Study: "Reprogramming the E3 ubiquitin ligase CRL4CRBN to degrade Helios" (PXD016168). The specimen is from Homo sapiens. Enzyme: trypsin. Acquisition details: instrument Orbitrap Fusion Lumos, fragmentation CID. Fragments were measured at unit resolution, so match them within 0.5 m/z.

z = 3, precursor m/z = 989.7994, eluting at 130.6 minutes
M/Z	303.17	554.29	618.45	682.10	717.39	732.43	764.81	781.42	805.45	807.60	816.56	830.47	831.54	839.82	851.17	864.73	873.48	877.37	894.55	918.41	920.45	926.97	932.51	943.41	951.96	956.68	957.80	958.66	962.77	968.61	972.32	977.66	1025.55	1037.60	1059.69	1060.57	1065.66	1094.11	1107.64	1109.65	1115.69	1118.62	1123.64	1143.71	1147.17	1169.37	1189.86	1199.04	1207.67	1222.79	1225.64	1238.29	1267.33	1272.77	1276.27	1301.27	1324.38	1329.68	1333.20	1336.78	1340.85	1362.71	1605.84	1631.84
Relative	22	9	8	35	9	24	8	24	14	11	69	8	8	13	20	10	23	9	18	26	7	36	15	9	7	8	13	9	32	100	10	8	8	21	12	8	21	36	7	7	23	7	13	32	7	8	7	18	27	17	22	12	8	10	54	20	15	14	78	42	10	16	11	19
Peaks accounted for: {"303.17": "y2", "732.43": "y7", "918.41": "y9", "1065.66": "y10", "1225.64": "y11", "1362.71": "y12", "682.10": "y12(2+)", "1631.84": "y15", "816.56": "y15(2+)", "873.48": "y16(2+)", "1037.60": "y20(2+)", "1094.11": "y21(2+)", "1143.71": "y22(2+)", "1207.67": "y23(2+)", "805.45": "y23(3+)", "1276.27": "y24(2+)", "926.97": "y26(3+)", "554.29": "b4", "781.42": "b6", "894.55": "b7", "1123.64": "b10", "1222.79": "b11", "1336.78": "b12", "717.39": "b13(2+)", "1605.84": "b15", "951.96": "b17(2+)", "1025.55": "b18(2+)", "1118.62": "b20(2+)", "1147.17": "b21(2+)", "807.60": "y15-H2O(2+)", "1109.65": "b20-H2O(2+)", "1238.29": "b23-H2O(2+)", "851.17": "y24(3+) or b24(3+)", "1324.38": "b25-H2O(2+) or y25-NH3(2+)"}
Peptide matches:
  (ac)-M(ox)NLHQVLTGAVNPGDHC(cam)FSVGSIGDQR (99%)
Mods: acetylation on the N-terminus, oxidation on M1 and carbamidomethylation on C17; Calculated monoisotopic mass: 2966.3763 Da; Precursor error: +0.0 ppm; Explained intensity: 60%; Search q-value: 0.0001; From protein: DmX-like protein 1 (DMXL1, Q9Y485); Location: 1-27; Observed mass: 2966.376 Da